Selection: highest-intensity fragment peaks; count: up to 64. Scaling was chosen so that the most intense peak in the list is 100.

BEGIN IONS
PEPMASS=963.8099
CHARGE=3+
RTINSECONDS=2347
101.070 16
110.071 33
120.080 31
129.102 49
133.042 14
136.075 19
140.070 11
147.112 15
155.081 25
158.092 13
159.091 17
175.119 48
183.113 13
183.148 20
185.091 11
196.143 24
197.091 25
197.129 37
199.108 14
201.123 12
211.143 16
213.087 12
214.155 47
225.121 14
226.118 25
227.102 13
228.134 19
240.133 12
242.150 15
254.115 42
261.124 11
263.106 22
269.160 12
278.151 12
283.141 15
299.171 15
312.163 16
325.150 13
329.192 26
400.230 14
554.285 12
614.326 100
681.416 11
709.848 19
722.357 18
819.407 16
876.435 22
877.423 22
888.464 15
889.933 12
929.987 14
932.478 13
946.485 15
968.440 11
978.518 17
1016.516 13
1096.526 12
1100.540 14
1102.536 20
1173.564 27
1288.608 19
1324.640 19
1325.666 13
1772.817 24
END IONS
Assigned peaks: 175.119: y1, 329.192: y3, 614.326: y6, 1102.536: y10, 1173.564: y11, 1288.608: y12, 1772.817: y17, 1324.640: y26(2+), 242.150: b2, 299.171: b3, 158.092: y1-NH3, 312.163: y3-NH3, 225.121: b2-NH3, 888.464: b9-NH3, 1100.540: b11-NH3, 101.070: a1, 214.155: a2, 283.141: int PGQ, 133.042: imm C(cam), 159.091: imm W
Proposed peptides:
1. QLGPPGQARPDGGWALDASC(cam)QIPSTPGR, probable, 90%
Molecular formula: C123H193N39O40S
Calculated mass: 2888.3988 Da
Bond coverage: 9 of 27
Precursor neutral mass: 2888.408 Da
Order taken from the database: Q1-L2, P4-D11, G12-L16, S19-I22, P23-T25, P26-G27

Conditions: Conditions of this sample: run type: standard. Fragmentation used: HCD. Sample: chemically synthesised peptides.